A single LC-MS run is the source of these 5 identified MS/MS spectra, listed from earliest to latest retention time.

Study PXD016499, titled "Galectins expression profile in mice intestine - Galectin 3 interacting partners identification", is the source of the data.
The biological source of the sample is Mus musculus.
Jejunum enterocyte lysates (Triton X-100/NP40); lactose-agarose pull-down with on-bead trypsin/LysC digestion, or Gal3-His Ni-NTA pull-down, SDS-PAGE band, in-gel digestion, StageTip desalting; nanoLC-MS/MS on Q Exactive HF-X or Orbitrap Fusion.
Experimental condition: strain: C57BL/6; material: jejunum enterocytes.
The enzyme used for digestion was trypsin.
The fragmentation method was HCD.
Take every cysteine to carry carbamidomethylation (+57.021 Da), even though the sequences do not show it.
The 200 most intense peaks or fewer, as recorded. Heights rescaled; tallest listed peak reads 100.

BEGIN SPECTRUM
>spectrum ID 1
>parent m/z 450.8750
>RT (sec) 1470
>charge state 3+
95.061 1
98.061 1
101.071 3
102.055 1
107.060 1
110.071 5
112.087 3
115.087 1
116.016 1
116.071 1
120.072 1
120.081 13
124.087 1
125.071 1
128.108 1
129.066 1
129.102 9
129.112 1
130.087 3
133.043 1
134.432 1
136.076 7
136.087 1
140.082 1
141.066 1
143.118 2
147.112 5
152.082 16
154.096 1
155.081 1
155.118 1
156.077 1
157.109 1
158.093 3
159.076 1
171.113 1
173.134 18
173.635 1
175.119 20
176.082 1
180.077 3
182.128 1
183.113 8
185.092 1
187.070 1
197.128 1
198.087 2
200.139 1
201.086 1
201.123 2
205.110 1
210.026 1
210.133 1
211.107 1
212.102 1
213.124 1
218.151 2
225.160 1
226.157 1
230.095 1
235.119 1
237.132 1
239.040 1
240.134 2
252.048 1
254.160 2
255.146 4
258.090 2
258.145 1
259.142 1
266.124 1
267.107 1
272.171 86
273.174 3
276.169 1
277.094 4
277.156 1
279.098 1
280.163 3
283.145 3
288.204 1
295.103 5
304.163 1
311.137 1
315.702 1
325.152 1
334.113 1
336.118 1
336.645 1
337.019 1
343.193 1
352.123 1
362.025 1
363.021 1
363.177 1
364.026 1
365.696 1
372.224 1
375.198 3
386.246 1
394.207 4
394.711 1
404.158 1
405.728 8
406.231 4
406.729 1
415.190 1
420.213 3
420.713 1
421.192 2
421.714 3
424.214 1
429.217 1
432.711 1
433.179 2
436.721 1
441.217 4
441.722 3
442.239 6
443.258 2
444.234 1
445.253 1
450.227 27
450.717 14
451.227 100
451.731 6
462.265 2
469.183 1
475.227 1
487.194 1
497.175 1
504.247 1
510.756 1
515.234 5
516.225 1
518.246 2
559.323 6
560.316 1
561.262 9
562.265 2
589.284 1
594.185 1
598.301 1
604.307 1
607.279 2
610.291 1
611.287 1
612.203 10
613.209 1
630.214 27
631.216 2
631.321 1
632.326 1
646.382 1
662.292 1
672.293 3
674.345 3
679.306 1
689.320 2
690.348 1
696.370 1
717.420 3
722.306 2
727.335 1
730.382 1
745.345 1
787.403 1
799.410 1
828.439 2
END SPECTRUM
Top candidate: KEPCFQGEAER, strong, 90%
From protein: CMP-N-acetylneuraminate-beta-galactosamide-alpha-2,3-sialyltransferase 4 (St3gal4, Q91Y74)
Location: 43-53
Peak annotations: {"175.119": "y(1)", "120.081": "F immonium", "561.262": "y(5)", "672.293": "y(6)-NH3", "112.087": "R-NH3 immonium", "101.071": "Q immonium", "375.198": "y(3)", "158.093": "y(1)-NH3", "240.134": "b(2)-H2O", "562.265": "y(5) M+1", "689.320": "y(6)", "415.190": "b(7)-H2O^2+", "102.055": "E immonium", "129.112": "R immonium", "304.163": "y(2)", "157.109": "y(1)-H2O", "662.292": "b(5)", "258.145": "b(2)", "133.043": "C(cam) immonium"}

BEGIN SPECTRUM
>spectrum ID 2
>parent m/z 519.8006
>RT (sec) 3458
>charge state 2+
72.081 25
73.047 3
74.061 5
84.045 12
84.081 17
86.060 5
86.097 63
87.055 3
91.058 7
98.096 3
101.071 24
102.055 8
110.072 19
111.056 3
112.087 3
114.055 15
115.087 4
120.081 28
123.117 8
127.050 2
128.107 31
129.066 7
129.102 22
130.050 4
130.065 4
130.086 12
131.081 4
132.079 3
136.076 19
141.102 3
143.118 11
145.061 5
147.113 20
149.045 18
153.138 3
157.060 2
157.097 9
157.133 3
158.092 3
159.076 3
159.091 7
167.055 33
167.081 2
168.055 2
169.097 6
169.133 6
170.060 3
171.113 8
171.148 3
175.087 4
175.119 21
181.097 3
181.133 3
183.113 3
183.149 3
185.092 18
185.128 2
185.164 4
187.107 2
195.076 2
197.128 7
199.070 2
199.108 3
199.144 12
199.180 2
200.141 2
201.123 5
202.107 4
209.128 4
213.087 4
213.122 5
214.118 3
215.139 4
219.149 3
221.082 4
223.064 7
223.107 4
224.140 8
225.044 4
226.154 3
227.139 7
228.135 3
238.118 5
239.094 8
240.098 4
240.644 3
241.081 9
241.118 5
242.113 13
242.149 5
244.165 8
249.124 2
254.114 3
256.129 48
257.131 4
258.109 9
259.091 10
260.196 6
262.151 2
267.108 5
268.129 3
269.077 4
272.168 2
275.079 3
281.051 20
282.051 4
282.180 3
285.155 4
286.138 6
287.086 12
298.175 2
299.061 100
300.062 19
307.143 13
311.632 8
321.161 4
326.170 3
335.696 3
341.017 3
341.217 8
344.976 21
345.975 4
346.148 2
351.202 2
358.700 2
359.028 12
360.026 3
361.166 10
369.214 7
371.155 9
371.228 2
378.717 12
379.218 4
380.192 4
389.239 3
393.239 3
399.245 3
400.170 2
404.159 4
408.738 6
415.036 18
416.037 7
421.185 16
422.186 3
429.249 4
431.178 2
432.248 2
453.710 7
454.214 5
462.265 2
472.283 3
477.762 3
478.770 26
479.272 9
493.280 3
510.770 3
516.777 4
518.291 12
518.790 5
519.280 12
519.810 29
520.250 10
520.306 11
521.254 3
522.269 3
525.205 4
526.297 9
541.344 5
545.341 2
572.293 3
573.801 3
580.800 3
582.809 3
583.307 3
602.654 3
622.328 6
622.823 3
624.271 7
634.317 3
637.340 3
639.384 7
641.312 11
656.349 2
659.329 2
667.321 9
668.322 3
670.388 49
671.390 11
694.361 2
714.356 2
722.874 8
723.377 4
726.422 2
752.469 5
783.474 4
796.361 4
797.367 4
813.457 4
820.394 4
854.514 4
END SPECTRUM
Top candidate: SPALPTPLSR, strong, 90%
From protein: Metal transporter CNNM4 (Cnnm4, Q69ZF7)
Location: 649-658
Peak annotations: {"86.097": "L/I immonium", "670.388": "y(6)", "256.129": "b(3)", "175.119": "y(1)", "185.092": "b(2)", "671.390": "y(6) M+1", "157.097": "a(2)", "341.217": "a(4)", "369.214": "b(4)", "238.118": "b(3)-H2O", "74.061": "T immonium", "854.514": "y(8)", "257.131": "b(3) M+1", "783.474": "y(7)", "158.092": "y(1)-NH3", "335.696": "y(6)^2+", "112.087": "R-NH3 immonium", "472.283": "y(4)", "228.135": "a(3)", "262.151": "y(2)", "351.202": "b(4)-H2O", "167.081": "b(2)-H2O"}

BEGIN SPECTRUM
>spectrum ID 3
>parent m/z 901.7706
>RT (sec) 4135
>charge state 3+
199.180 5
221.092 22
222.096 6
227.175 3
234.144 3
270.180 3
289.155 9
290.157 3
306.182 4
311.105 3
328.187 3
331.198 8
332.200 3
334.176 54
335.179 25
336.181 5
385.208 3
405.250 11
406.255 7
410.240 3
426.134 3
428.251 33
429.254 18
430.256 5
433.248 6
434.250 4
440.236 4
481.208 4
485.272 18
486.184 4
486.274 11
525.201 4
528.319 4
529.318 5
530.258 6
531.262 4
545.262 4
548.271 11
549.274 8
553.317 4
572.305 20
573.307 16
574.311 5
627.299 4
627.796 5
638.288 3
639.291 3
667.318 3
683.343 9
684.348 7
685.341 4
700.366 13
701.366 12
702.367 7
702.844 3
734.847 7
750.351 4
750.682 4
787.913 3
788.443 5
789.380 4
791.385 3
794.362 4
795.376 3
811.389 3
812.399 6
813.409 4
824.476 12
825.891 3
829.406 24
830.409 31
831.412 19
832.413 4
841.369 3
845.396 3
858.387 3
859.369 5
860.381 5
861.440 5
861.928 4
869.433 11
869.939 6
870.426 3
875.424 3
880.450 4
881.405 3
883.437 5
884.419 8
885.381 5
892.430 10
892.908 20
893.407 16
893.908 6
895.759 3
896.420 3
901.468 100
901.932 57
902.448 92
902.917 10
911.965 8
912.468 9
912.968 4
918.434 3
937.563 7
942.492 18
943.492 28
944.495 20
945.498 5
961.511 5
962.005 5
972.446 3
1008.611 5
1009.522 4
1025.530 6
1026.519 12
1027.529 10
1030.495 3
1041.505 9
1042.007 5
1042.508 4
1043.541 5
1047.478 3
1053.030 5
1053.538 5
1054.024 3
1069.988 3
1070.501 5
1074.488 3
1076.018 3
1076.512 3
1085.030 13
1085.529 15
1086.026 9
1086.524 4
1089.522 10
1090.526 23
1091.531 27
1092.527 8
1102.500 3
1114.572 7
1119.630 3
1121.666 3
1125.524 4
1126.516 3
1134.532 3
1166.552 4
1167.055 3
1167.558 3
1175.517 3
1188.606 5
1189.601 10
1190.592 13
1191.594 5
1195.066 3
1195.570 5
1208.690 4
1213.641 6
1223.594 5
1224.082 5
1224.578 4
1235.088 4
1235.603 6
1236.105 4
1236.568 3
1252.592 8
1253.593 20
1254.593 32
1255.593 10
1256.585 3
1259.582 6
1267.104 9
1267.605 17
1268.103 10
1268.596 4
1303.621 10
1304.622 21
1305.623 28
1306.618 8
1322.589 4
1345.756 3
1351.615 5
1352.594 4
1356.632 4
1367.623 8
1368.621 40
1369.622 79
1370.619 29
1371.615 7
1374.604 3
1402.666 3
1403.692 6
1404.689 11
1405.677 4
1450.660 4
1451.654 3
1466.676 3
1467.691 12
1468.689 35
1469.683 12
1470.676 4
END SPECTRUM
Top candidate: AVSGGYSCVTM(+15.99)GGDHSLAIGTIIGHAR, strong, 90%
From protein: Arginase-2, mitochondrial (Arg2, O08691)
Location: 106-132
Peak annotations: {"1267.605": "y(25)^2+ M+1", "1085.529": "y(21)^2+ M+1", "1085.030": "y(21)^2+", "824.476": "y(8)", "1268.103": "y(25)^2+ M+2", "1041.505": "y(20)^2+", "1267.104": "y(25)^2+", "1086.026": "y(21)^2+ M+2", "912.468": "y(18)^2+ M+1", "911.965": "y(18)^2+", "937.563": "y(9)", "1053.538": "y(21)-CH4SO^2+ M+1", "1008.611": "y(10)", "1195.570": "y(23)^2+ M+1", "1042.007": "y(20)^2+ M+1", "861.440": "y(17)^2+", "961.511": "y(19)^2+", "1053.030": "y(21)-CH4SO^2+", "962.005": "y(19)^2+ M+1", "1223.594": "y(24)^2+", "440.236": "y(4)", "1086.524": "y(21)^2+ M+3", "553.317": "y(5)", "912.968": "y(18)^2+ M+2", "1208.690": "y(12)", "1042.508": "y(20)^2+ M+2", "1166.552": "y(22)^2+", "1268.596": "y(25)^2+ M+3", "1167.558": "y(22)^2+ M+2", "1345.756": "y(13)", "1076.512": "y(21)-H2O^2+ M+1", "787.913": "y(16)^2+", "1167.055": "y(22)^2+ M+1", "1076.018": "y(21)-H2O^2+", "895.759": "prec-H2O^3+", "1195.066": "y(23)^2+", "1121.666": "y(11)"}

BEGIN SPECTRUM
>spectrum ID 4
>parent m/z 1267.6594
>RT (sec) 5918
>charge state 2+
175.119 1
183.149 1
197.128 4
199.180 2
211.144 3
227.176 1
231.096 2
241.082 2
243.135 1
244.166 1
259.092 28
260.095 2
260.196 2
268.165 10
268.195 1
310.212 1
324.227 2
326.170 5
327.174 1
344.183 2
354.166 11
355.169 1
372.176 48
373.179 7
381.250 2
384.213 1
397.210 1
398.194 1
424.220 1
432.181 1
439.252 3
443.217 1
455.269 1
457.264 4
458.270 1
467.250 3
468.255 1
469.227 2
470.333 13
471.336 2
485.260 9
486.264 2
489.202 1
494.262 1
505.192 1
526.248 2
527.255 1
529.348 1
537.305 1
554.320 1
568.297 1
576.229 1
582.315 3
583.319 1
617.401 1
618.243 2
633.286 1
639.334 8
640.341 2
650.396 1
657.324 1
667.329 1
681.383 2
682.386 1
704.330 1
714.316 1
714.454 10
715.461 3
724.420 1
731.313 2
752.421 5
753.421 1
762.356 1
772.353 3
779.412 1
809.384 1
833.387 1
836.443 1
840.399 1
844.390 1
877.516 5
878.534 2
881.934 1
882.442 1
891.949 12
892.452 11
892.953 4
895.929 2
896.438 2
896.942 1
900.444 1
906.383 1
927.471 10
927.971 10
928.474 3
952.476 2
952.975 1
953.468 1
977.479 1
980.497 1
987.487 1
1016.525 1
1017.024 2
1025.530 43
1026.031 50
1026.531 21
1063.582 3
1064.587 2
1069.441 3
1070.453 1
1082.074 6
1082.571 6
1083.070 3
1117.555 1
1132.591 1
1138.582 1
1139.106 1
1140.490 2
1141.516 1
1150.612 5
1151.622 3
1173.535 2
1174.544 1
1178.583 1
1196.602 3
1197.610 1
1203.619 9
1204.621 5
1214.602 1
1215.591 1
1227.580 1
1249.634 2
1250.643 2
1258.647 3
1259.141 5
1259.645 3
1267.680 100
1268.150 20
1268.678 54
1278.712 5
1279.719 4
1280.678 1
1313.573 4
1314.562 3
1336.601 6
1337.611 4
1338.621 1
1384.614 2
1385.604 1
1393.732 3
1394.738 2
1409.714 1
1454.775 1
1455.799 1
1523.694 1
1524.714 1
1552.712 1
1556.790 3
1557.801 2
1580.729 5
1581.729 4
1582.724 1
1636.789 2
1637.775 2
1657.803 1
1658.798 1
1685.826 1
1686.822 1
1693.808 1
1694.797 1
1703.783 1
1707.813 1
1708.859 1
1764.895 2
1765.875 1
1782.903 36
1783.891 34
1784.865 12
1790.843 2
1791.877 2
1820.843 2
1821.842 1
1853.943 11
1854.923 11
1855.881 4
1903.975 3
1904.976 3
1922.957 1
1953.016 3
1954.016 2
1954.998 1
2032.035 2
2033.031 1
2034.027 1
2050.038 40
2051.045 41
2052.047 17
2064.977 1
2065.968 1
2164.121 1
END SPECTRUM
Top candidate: EEIIPVAPEYDKSGEYPFPLIK, very strong, 99%
From protein: Medium-chain specific acyl-CoA dehydrogenase, mitochondrial (Acadm, P45952)
Location: 58-79
Peak annotations: {"1026.031": "y(18)^2+ M+1", "372.176": "b(3)", "1025.530": "y(18)^2+", "2051.045": "y(18) M+1", "2050.038": "y(18)", "1782.903": "y(15)", "259.092": "b(2)", "1026.531": "y(18)^2+ M+2", "2052.047": "y(18) M+2", "470.333": "y(4)", "891.949": "y(15)^2+", "354.166": "b(3)-H2O", "892.452": "y(15)^2+ M+1", "1853.943": "y(16)", "268.165": "int. PVA", "714.454": "y(6)", "927.471": "y(16)^2+", "927.971": "y(16)^2+ M+1", "485.260": "b(4)", "373.179": "b(3) M+1", "1082.074": "y(19)^2+", "1082.571": "y(19)^2+ M+1", "1278.712": "y(11)", "1259.141": "prec-H2O^2+ M+1", "877.516": "y(7)", "1150.612": "y(10)", "752.421": "b(7)", "197.128": "int. PV", "1279.719": "y(11) M+1", "457.264": "a(4)", "892.953": "y(15)^2+ M+2", "928.474": "y(16)^2+ M+2", "1259.645": "prec-H2O^2+ M+2", "1258.647": "prec-H2O^2+", "1556.790": "y(13)", "467.250": "b(4)-H2O", "715.461": "y(6) M+1", "1151.622": "y(10) M+1", "211.144": "int. IP", "1063.582": "y(9)", "1953.016": "y(17)", "1083.070": "y(19)^2+ M+2", "582.315": "b(5)", "1393.732": "y(12)", "260.196": "y(2)", "1954.016": "y(17) M+1", "471.336": "y(4) M+1", "260.095": "b(2) M+1", "241.082": "b(2)-H2O", "231.096": "a(2)", "324.227": "int. IIP", "681.383": "b(6)", "1764.895": "y(15)-H2O", "1557.801": "y(13) M+1", "381.250": "int. IPVA", "1394.738": "y(12) M+1", "199.180": "int. II-CO", "1064.587": "y(9) M+1", "2032.035": "y(18)-H2O", "1820.843": "b(16)", "1017.024": "y(18)-NH3^2+", "486.264": "b(4) M+1", "344.183": "a(3)", "1685.826": "y(14)", "2065.968": "b(18) M+1", "1821.842": "b(16) M+1", "1765.875": "y(15)-NH3", "2033.031": "y(18)-H2O M+1", "494.262": "int. PVAPE", "633.286": "int. PEYDK", "227.176": "int. II", "355.169": "b(3)-H2O M+1", "657.324": "int. PVAPEY", "724.420": "a(7)", "310.212": "int. IPV", "397.210": "int. VAPE", "2064.977": "b(18)", "617.401": "y(5)", "1016.525": "y(18)-H2O^2+", "1658.798": "b(15) M+1", "505.192": "int. PEYD", "1686.822": "y(14) M+1", "1657.803": "b(15)", "583.319": "b(5) M+1", "243.135": "int. EI", "682.386": "b(6) M+1", "2034.027": "y(18)-H2O M+2", "1132.591": "y(10)-H2O", "753.421": "b(7) M+1", "183.149": "int. IP-CO", "468.255": "b(4)-H2O M+1", "554.320": "a(5)", "458.270": "a(4) M+1"}

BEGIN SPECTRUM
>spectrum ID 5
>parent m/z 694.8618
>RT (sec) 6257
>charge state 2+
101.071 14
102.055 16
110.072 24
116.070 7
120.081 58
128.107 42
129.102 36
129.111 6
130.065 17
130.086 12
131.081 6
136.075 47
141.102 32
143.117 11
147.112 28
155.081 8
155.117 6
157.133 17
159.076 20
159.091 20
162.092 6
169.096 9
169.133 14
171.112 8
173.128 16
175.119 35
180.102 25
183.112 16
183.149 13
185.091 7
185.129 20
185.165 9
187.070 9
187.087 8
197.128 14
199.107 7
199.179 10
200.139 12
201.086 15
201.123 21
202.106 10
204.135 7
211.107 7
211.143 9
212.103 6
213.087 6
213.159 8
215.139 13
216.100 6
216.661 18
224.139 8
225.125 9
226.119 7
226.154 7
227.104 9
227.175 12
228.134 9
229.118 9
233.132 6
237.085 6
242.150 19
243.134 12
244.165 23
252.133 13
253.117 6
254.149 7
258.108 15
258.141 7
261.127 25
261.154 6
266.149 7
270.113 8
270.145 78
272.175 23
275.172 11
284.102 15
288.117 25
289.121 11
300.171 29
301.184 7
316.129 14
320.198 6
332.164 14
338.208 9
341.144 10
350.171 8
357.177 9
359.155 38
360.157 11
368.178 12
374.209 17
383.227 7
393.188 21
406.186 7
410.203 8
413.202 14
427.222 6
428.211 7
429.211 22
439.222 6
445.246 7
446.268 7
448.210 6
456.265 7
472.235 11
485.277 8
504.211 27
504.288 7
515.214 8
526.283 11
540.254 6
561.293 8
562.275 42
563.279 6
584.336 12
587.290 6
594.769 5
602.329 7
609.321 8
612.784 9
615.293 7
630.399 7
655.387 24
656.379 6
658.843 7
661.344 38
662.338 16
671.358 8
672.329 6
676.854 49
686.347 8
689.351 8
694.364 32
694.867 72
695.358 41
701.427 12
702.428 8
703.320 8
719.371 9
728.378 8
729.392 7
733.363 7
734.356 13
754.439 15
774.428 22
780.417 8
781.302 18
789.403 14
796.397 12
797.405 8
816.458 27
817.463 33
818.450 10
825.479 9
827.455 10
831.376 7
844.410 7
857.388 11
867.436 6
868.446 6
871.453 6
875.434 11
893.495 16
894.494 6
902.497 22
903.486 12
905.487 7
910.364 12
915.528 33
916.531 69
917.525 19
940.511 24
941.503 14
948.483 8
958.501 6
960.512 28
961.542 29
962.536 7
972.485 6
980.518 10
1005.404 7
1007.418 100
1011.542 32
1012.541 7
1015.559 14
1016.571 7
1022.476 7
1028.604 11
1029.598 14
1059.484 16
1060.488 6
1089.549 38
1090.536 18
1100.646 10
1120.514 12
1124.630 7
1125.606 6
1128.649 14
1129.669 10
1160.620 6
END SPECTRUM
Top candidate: IWEWLVGVACR, strong, 90%
From protein: Zinc finger ZZ-type and EF-hand domain-containing protein 1 (Zzef1, Q5SSH7)
Location: 2790-2800
Peak annotations: {"562.275": "y(5)", "661.344": "y(6)", "1089.549": "y(9)", "175.119": "y(1)", "300.171": "b(2)", "960.512": "y(8)", "272.175": "a(2)", "429.211": "b(3)", "774.428": "y(7)", "159.091": "W immonium", "102.055": "E immonium", "827.455": "b(6)", "728.378": "b(5)", "686.347": "prec-NH3^2+", "406.186": "y(3)", "615.293": "b(4)", "563.279": "y(5) M+1"}
Further peaks fit a co-eluting peptide: TGEAIVDAALSALR/2 at m/z 693.88, with b(2) 159.076, b(3) 288.117, b(4) 359.155, y(7) 701.427, y(8) 816.458, y(9) 915.528, y(10) 1028.604